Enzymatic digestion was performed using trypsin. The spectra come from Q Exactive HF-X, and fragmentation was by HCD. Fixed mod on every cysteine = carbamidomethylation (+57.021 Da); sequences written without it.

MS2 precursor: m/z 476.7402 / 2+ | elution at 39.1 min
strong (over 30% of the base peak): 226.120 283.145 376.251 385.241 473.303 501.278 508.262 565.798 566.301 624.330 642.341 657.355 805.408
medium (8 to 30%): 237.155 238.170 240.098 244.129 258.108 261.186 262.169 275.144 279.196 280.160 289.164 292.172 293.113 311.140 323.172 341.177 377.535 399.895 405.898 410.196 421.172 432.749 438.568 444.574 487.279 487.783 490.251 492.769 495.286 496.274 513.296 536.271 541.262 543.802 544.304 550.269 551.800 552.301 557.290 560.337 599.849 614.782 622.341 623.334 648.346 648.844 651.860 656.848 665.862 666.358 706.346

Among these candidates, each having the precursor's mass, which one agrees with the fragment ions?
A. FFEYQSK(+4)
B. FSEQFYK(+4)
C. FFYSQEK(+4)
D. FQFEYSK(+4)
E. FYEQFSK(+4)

E
Matched b and y ions by option: 2 for A, 1 for B, 1 for C, 2 for D and 6 for E.

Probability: 99%
Marked peaks:
238.170 y2
385.241 y3
513.296 y4
642.341 y5
805.408 y6
311.140 b2
495.286 y4-H2O
496.274 y4-NH3
624.330 y5-H2O
283.145 a2
421.172 internal-YEQ